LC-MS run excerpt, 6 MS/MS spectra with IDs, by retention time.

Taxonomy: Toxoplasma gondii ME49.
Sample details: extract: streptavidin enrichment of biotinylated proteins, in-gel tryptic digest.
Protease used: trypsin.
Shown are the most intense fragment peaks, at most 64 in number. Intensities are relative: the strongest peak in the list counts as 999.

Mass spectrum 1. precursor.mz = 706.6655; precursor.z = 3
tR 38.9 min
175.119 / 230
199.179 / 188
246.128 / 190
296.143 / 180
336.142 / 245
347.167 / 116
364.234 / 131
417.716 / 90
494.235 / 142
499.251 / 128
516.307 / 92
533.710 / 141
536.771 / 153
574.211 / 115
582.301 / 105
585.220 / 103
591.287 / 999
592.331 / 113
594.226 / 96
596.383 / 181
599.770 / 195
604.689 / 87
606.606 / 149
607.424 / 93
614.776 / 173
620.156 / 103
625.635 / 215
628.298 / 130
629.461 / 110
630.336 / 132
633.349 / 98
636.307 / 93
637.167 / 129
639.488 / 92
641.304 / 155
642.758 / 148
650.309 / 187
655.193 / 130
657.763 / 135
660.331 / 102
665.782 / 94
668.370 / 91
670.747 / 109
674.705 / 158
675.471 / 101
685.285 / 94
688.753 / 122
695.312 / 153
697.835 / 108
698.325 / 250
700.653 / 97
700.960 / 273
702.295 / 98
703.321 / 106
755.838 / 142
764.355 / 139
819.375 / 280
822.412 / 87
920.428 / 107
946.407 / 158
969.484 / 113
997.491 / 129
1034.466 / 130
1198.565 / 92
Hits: {"LLHEHFGYSNTNNPFGDR": 0.99}
Mods: none | Monoisotopic mass: 2116.9715 Da | Matched intensity: 41% | Bonds covered: 12 of 17 | Taxon: Toxoplasma gondii | Observed mass: 2116.975 Da | Residues the ladder does not order: E4-H5, F6-G7, G16-D17
Peak annotations:
175.119 / 230 "y1"
199.179 / 188 "a2"
246.128 / 190 "unknown"
296.143 / 180 "unknown"
336.142 / 245 "unknown"
347.167 / 116 "y3"
364.234 / 131 "b3"
417.716 / 90 "b7(2+)"
494.235 / 142 "y4"
499.251 / 128 "b8(2+)"
516.307 / 92 "unknown"
533.710 / 141 "unknown"
536.771 / 153 "unknown"
574.211 / 115 "unknown"
582.301 / 105 "unknown"
585.220 / 103 "unknown"
591.287 / 999 "y5"
592.331 / 113 "unknown"
594.226 / 96 "unknown"
596.383 / 181 "unknown"
599.770 / 195 "unknown"
604.689 / 87 "unknown"
606.606 / 149 "unknown"
607.424 / 93 "unknown"
614.776 / 173 "unknown"
620.156 / 103 "unknown"
625.635 / 215 "unknown"
628.298 / 130 "unknown"
629.461 / 110 "unknown"
630.336 / 132 "b5"
633.349 / 98 "unknown"
636.307 / 93 "unknown"
637.167 / 129 "unknown"
639.488 / 92 "unknown"
641.304 / 155 "b11-H2O(2+)"
642.758 / 148 "unknown"
650.309 / 187 "b11(2+)"
655.193 / 130 "unknown"
657.763 / 135 "unknown"
660.331 / 102 "unknown"
665.782 / 94 "unknown"
668.370 / 91 "unknown"
670.747 / 109 "unknown"
674.705 / 158 "unknown"
675.471 / 101 "unknown"
685.285 / 94 "unknown"
688.753 / 122 "unknown"
695.312 / 153 "unknown"
697.835 / 108 "unknown"
698.325 / 250 "b12-H2O(2+)"
700.653 / 97 "unknown"
700.960 / 273 "unknown"
702.295 / 98 "unknown"
703.321 / 106 "unknown"
755.838 / 142 "b13-NH3(2+)"
764.355 / 139 "b13(2+)"
819.375 / 280 "y7"
822.412 / 87 "unknown"
920.428 / 107 "y8"
946.407 / 158 "y16(2+)"
969.484 / 113 "unknown"
997.491 / 129 "b8"
1034.466 / 130 "y9"
1198.565 / 92 "b10"

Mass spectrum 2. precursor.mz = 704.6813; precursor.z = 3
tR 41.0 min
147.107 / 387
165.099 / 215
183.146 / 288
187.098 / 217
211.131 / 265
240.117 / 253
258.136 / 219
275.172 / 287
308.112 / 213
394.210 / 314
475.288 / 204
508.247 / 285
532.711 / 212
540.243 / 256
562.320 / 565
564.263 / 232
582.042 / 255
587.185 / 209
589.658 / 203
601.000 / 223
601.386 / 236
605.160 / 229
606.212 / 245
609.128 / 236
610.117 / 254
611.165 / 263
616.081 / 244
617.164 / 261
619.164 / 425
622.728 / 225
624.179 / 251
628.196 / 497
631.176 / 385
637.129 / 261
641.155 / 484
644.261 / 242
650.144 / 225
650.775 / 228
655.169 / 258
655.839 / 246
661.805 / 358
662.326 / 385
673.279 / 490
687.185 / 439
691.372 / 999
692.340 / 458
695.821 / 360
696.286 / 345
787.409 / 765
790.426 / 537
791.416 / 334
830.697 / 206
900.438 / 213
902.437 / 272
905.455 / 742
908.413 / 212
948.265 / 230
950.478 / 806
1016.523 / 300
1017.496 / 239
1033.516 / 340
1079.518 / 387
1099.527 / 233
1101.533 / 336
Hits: {"LRLAM(+15.99)EGYEQDVESTVQK": 0.99}
Mods: oxidation on M5 | Monoisotopic mass: 2111.0205 Da | Matched intensity: 25% | Bonds covered: 8 of 17 | Taxon: Toxoplasma gondii | Observed mass: 2111.022 Da | Residues the ladder does not order: L1-G7, V12-E13, T15-V16, Q17-K18
Peak annotations:
147.107 / 387 "unknown"
165.099 / 215 "unknown"
183.146 / 288 "unknown"
187.098 / 217 "unknown"
211.131 / 265 "unknown"
240.117 / 253 "unknown"
258.136 / 219 "unknown"
275.172 / 287 "y2"
308.112 / 213 "unknown"
394.210 / 314 "b7(2+)"
475.288 / 204 "y4"
508.247 / 285 "unknown"
532.711 / 212 "unknown"
540.243 / 256 "unknown"
562.320 / 565 "y5"
564.263 / 232 "unknown"
582.042 / 255 "unknown"
587.185 / 209 "unknown"
589.658 / 203 "unknown"
601.000 / 223 "unknown"
601.386 / 236 "unknown"
605.160 / 229 "unknown"
606.212 / 245 "unknown"
609.128 / 236 "unknown"
610.117 / 254 "unknown"
611.165 / 263 "unknown"
616.081 / 244 "unknown"
617.164 / 261 "unknown"
619.164 / 425 "unknown"
622.728 / 225 "unknown"
624.179 / 251 "unknown"
628.196 / 497 "unknown"
631.176 / 385 "unknown"
637.129 / 261 "unknown"
641.155 / 484 "unknown"
644.261 / 242 "unknown"
650.144 / 225 "unknown"
650.775 / 228 "unknown"
655.169 / 258 "unknown"
655.839 / 246 "unknown"
661.805 / 358 "b11(2+)"
662.326 / 385 "unknown"
673.279 / 490 "unknown"
687.185 / 439 "unknown"
691.372 / 999 "unknown"
692.340 / 458 "unknown"
695.821 / 360 "unknown"
696.286 / 345 "unknown"
787.409 / 765 "b7"
790.426 / 537 "y7"
791.416 / 334 "unknown"
830.697 / 206 "unknown"
900.438 / 213 "unknown"
902.437 / 272 "unknown"
905.455 / 742 "y8"
908.413 / 212 "unknown"
948.265 / 230 "unknown"
950.478 / 806 "b8"
1016.523 / 300 "unknown"
1017.496 / 239 "unknown"
1033.516 / 340 "y9"
1079.518 / 387 "b9"
1099.527 / 233 "unknown"
1101.533 / 336 "unknown"

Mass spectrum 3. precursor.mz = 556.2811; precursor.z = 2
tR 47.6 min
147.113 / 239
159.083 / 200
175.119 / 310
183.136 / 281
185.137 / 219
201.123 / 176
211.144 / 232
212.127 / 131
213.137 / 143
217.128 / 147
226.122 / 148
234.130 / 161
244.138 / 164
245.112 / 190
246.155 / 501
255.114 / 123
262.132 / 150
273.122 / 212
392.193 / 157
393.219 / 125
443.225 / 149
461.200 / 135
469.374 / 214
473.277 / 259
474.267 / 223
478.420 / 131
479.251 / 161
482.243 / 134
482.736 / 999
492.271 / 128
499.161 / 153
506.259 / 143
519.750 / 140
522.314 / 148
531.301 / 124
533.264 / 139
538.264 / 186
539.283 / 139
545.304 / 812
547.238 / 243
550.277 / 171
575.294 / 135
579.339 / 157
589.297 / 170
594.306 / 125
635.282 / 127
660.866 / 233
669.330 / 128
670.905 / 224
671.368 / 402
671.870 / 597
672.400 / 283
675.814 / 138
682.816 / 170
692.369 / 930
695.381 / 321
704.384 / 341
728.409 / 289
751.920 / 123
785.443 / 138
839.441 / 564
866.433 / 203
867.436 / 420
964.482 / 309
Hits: {"ASNFFAIDAR": 0.99}
Mods: none | Monoisotopic mass: 1110.5458 Da | Matched intensity: 23% | Bonds covered: 6 of 9 | Taxon: Toxoplasma gondii | Observed mass: 1110.548 Da | Residues the ladder does not order: A1-N3, I7-D8
Peak annotations:
147.113 / 239 "unknown"
159.083 / 200 "unknown"
175.119 / 310 "y1"
183.136 / 281 "unknown"
185.137 / 219 "unknown"
201.123 / 176 "unknown"
211.144 / 232 "unknown"
212.127 / 131 "unknown"
213.137 / 143 "unknown"
217.128 / 147 "unknown"
226.122 / 148 "unknown"
234.130 / 161 "unknown"
244.138 / 164 "unknown"
245.112 / 190 "unknown"
246.155 / 501 "y2"
255.114 / 123 "unknown"
262.132 / 150 "unknown"
273.122 / 212 "b3"
392.193 / 157 "unknown"
393.219 / 125 "unknown"
443.225 / 149 "unknown"
461.200 / 135 "unknown"
469.374 / 214 "unknown"
473.277 / 259 "unknown"
474.267 / 223 "y4"
478.420 / 131 "unknown"
479.251 / 161 "unknown"
482.243 / 134 "unknown"
482.736 / 999 "unknown"
492.271 / 128 "unknown"
499.161 / 153 "unknown"
506.259 / 143 "unknown"
519.750 / 140 "unknown"
522.314 / 148 "unknown"
531.301 / 124 "unknown"
533.264 / 139 "unknown"
538.264 / 186 "unknown"
539.283 / 139 "unknown"
545.304 / 812 "y5"
547.238 / 243 "unknown"
550.277 / 171 "unknown"
575.294 / 135 "unknown"
579.339 / 157 "unknown"
589.297 / 170 "unknown"
594.306 / 125 "unknown"
635.282 / 127 "unknown"
660.866 / 233 "unknown"
669.330 / 128 "unknown"
670.905 / 224 "unknown"
671.368 / 402 "unknown"
671.870 / 597 "unknown"
672.400 / 283 "unknown"
675.814 / 138 "unknown"
682.816 / 170 "unknown"
692.369 / 930 "y6"
695.381 / 321 "unknown"
704.384 / 341 "unknown"
728.409 / 289 "unknown"
751.920 / 123 "unknown"
785.443 / 138 "unknown"
839.441 / 564 "y7"
866.433 / 203 "unknown"
867.436 / 420 "unknown"
964.482 / 309 "unknown"

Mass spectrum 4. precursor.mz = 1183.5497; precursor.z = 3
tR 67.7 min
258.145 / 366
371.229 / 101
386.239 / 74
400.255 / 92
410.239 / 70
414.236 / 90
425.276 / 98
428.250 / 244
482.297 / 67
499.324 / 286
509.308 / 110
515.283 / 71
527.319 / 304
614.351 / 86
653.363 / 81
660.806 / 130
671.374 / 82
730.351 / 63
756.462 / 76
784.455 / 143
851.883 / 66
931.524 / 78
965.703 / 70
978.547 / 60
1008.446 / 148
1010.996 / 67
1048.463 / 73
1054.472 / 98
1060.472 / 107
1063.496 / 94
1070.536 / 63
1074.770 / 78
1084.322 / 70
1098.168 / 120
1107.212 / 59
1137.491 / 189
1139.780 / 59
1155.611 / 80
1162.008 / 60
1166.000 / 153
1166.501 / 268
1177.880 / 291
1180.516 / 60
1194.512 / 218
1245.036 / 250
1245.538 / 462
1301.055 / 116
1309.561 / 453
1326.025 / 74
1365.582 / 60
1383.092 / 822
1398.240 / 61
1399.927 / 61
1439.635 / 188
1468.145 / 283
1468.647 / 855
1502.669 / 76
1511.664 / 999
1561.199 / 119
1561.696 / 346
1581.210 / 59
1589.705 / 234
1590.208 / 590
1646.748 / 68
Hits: {"SGLLGVSGIFETGGPTEEDEDESLSRPGGQGAEDR": 0.90}
Mods: none | Monoisotopic mass: 3547.6187 Da | Matched intensity: 80% | Bonds covered: 13 of 34 | Taxon: Toxoplasma gondii | Observed mass: 3547.627 Da | Residues the ladder does not order: S1-L3, P15-D19, E20-R35
Peak annotations:
258.145 / 366 "b3"
371.229 / 101 "b4"
386.239 / 74 "unknown"
400.255 / 92 "a5"
410.239 / 70 "b5-H2O"
414.236 / 90 "unknown"
425.276 / 98 "unknown"
428.250 / 244 "b5"
482.297 / 67 "unknown"
499.324 / 286 "a6"
509.308 / 110 "b6-H2O"
515.283 / 71 "unknown"
527.319 / 304 "b6"
614.351 / 86 "b7"
653.363 / 81 "b8-H2O"
660.806 / 130 "unknown"
671.374 / 82 "b8"
730.351 / 63 "unknown"
756.462 / 76 "a9"
784.455 / 143 "b9"
851.883 / 66 "y16(2+)"
931.524 / 78 "b10"
965.703 / 70 "unknown"
978.547 / 60 "unknown"
1008.446 / 148 "unknown"
1010.996 / 67 "unknown"
1048.463 / 73 "unknown"
1054.472 / 98 "unknown"
1060.472 / 107 "unknown"
1063.496 / 94 "unknown"
1070.536 / 63 "unknown"
1074.770 / 78 "unknown"
1084.322 / 70 "unknown"
1098.168 / 120 "unknown"
1107.212 / 59 "unknown"
1137.491 / 189 "y21(2+)"
1139.780 / 59 "unknown"
1155.611 / 80 "unknown"
1162.008 / 60 "unknown"
1166.000 / 153 "y22(2+)"
1166.501 / 268 "y22(2+) iso1"
1177.880 / 291 "prec-NH3(3+)"
1180.516 / 60 "unknown"
1194.512 / 218 "y23(2+)"
1245.036 / 250 "y24(2+)"
1245.538 / 462 "y24(2+) iso1"
1301.055 / 116 "y25-NH3(2+)"
1309.561 / 453 "y25(2+)"
1326.025 / 74 "unknown"
1365.582 / 60 "unknown"
1383.092 / 822 "y26(2+)"
1398.240 / 61 "unknown"
1399.927 / 61 "unknown"
1439.635 / 188 "y27(2+)"
1468.145 / 283 "y28(2+)"
1468.647 / 855 "y28(2+) iso1"
1502.669 / 76 "y29-H2O(2+)"
1511.664 / 999 "y29(2+)"
1561.199 / 119 "y30(2+)"
1561.696 / 346 "y30(2+) iso1"
1581.210 / 59 "unknown"
1589.705 / 234 "y31(2+)"
1590.208 / 590 "y31(2+) iso1"
1646.748 / 68 "unknown"

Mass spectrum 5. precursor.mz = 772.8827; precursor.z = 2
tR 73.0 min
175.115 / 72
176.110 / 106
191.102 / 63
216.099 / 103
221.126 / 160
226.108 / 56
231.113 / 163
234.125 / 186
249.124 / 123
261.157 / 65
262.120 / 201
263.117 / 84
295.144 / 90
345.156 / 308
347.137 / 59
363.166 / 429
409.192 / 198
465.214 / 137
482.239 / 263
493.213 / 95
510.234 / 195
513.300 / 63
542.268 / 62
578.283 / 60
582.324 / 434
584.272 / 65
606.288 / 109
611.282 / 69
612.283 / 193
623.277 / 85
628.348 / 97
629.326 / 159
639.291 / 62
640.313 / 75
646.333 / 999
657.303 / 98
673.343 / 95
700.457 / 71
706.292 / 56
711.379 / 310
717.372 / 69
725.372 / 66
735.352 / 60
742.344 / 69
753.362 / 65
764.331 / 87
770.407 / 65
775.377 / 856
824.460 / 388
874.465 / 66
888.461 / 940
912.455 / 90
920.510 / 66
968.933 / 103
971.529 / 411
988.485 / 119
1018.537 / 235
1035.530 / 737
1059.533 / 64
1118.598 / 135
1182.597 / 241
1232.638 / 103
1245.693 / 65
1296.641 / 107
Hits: {"FTNFFLEPLM(+15.99)NR": 0.99}
Mods: oxidation on M10 | Monoisotopic mass: 1543.7493 Da | Matched intensity: 68% | Bonds covered: 6 of 11 | Taxon: Toxoplasma gondii | Observed mass: 1543.751 Da | Residues the ladder does not order: F1-T2, P8-R12
Peak annotations:
175.115 / 72 "unknown"
176.110 / 106 "unknown"
191.102 / 63 "unknown"
216.099 / 103 "int TN"
221.126 / 160 "a2"
226.108 / 56 "unknown"
231.113 / 163 "b2-H2O"
234.125 / 186 "int NF-CO"
249.124 / 123 "b2"
261.157 / 65 "unknown"
262.120 / 201 "int NF"
263.117 / 84 "unknown"
295.144 / 90 "int FF"
345.156 / 308 "b3-H2O"
347.137 / 59 "unknown"
363.166 / 429 "b3"
409.192 / 198 "unknown"
465.214 / 137 "unknown"
482.239 / 263 "a4"
493.213 / 95 "b4-NH3"
510.234 / 195 "b4"
513.300 / 63 "unknown"
542.268 / 62 "unknown"
578.283 / 60 "unknown"
582.324 / 434 "unknown"
584.272 / 65 "unknown"
606.288 / 109 "unknown"
611.282 / 69 "unknown"
612.283 / 193 "unknown"
623.277 / 85 "unknown"
628.348 / 97 "unknown"
629.326 / 159 "unknown"
639.291 / 62 "b5-H2O"
640.313 / 75 "y10-NH3(2+)"
646.333 / 999 "y5"
657.303 / 98 "b5"
673.343 / 95 "unknown"
700.457 / 71 "unknown"
706.292 / 56 "unknown"
711.379 / 310 "y6-CH4SO"
717.372 / 69 "unknown"
725.372 / 66 "unknown"
735.352 / 60 "unknown"
742.344 / 69 "unknown"
753.362 / 65 "b6-NH3"
764.331 / 87 "unknown"
770.407 / 65 "unknown"
775.377 / 856 "y6"
824.460 / 388 "y7-CH4SO"
874.465 / 66 "unknown"
888.461 / 940 "y7"
912.455 / 90 "unknown"
920.510 / 66 "unknown"
968.933 / 103 "unknown"
971.529 / 411 "y8-CH4SO"
988.485 / 119 "unknown"
1018.537 / 235 "unknown"
1035.530 / 737 "y8"
1059.533 / 64 "unknown"
1118.598 / 135 "y9-CH4SO"
1182.597 / 241 "y9"
1232.638 / 103 "y10-CH4SO"
1245.693 / 65 "unknown"
1296.641 / 107 "y10"

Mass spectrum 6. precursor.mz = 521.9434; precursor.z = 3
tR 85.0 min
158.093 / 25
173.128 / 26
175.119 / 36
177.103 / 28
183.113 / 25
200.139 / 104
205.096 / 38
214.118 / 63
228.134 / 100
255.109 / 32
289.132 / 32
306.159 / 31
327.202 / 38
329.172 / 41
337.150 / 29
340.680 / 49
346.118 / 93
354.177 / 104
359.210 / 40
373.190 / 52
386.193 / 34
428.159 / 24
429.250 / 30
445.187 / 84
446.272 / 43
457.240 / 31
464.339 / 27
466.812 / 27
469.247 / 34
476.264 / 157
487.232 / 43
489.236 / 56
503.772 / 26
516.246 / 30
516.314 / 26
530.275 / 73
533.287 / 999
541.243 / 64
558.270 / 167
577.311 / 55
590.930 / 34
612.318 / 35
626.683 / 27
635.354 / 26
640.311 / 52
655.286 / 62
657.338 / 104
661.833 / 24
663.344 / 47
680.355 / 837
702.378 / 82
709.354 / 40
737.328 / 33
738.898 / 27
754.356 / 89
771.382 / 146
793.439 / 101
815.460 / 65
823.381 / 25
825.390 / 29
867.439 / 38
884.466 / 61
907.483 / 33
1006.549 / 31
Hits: {"ANC(+57.02)VLVNIFGGIMR": 0.99}
Mods: carbamidomethylation on C3 | Monoisotopic mass: 1562.8061 Da | Matched intensity: 75% | Bonds covered: 10 of 13 | Taxon: Toxoplasma gondii | Observed mass: 1562.808 Da | Residues the ladder does not order: A1-C3, G11-I12
Peak annotations:
158.093 / 25 "a2"
173.128 / 26 "unknown"
175.119 / 36 "y1"
177.103 / 28 "int FG-CO"
183.113 / 25 "unknown"
200.139 / 104 "int NI-CO"
205.096 / 38 "int FG"
214.118 / 63 "int VN"
228.134 / 100 "int NI"
255.109 / 32 "unknown"
289.132 / 32 "y2-NH3"
306.159 / 31 "y2"
327.202 / 38 "int LVN"
329.172 / 41 "unknown"
337.150 / 29 "unknown"
340.680 / 49 "y6(2+)"
346.118 / 93 "b3"
354.177 / 104 "unknown"
359.210 / 40 "unknown"
373.190 / 52 "int C(+57.02)VL"
386.193 / 34 "unknown"
428.159 / 24 "b4-NH3"
429.250 / 30 "unknown"
445.187 / 84 "b4"
446.272 / 43 "unknown"
457.240 / 31 "unknown"
464.339 / 27 "unknown"
466.812 / 27 "unknown"
469.247 / 34 "unknown"
476.264 / 157 "y4"
487.232 / 43 "int NC(+57.02)VL"
489.236 / 56 "unknown"
503.772 / 26 "unknown"
516.246 / 30 "unknown"
516.314 / 26 "unknown"
530.275 / 73 "a5"
533.287 / 999 "y5"
541.243 / 64 "b5-NH3"
558.270 / 167 "b5"
577.311 / 55 "unknown"
590.930 / 34 "unknown"
612.318 / 35 "unknown"
626.683 / 27 "unknown"
635.354 / 26 "unknown"
640.311 / 52 "b6-NH3"
655.286 / 62 "unknown"
657.338 / 104 "b6"
661.833 / 24 "unknown"
663.344 / 47 "unknown"
680.355 / 837 "y6"
702.378 / 82 "unknown"
709.354 / 40 "unknown"
737.328 / 33 "unknown"
738.898 / 27 "unknown"
754.356 / 89 "b7-NH3"
771.382 / 146 "b7"
793.439 / 101 "y7"
815.460 / 65 "unknown"
823.381 / 25 "unknown"
825.390 / 29 "unknown"
867.439 / 38 "b8-NH3"
884.466 / 61 "b8"
907.483 / 33 "y8"
1006.549 / 31 "y9"